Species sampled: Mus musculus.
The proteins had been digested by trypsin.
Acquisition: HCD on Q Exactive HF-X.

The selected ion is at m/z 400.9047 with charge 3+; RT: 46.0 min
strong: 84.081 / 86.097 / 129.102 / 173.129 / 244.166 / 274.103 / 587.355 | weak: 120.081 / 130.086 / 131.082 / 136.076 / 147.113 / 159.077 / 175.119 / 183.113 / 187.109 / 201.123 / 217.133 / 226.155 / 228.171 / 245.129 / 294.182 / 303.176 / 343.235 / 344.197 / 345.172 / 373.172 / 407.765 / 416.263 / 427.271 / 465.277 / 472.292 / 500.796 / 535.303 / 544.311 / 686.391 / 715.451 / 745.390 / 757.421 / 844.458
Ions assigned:
147.113	y1+ +K
244.166	y2+ +P
343.235	y3+ +V
587.355	y5+ +PF
294.182	y5++
715.451	y6+ +K
407.765	y7++ +V
465.277	y8++ +D
500.796	y9++ +A
544.311	y10++ +S
201.123	b2+ +LS
129.102	y1-H2O+
130.086	y1-NH3+
226.155	y2-H2O+
472.292	y4-H2O+
535.303	y10-H2O++
183.113	b2-H2O+
173.129	a2+
131.082	int. SA-CO
159.077	int. SA
217.133	int. PF-CO
228.171	int. VK
245.129	int. PF
274.103	int. SAD
344.197	int. PFV
373.172	int. SADV
84.081	immonium K-NH3
86.097	immonium L/I
120.081	immonium F
Suggested sequence: LSADVKPFVPK [99%]
PTMs: none; Formula: C57H93N13O15; Source protein: Selenocysteine insertion sequence-binding protein 2 (Secisbp2, Q3U1C4); Taxon: Mus musculus; Measured neutral mass: 1199.692 Da; Order not fixed by the main ion series: P7-F8